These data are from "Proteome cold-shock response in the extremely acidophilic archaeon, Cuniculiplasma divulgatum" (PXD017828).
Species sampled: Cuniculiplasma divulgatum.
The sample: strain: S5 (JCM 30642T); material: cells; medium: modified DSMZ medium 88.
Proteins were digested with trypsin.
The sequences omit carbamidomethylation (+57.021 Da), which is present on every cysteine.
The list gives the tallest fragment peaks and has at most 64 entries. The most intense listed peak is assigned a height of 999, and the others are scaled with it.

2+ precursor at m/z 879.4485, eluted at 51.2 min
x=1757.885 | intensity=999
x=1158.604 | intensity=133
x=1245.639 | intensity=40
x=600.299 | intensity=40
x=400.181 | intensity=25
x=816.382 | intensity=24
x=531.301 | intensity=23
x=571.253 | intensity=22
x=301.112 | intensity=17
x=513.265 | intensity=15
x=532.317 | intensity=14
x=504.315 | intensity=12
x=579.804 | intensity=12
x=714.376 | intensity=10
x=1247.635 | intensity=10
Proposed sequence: NGEVISPPEGSGSISSLK
Chance of being right: 60%
Neutral mass: 1756.882 Da
Peak identities:
- 301.112: b3
- 400.181: b4
- 513.265: b5
- 579.804: y12++
- 600.299: b6
- 1158.604: y12
- 1245.639: y13
- 1757.885: precursor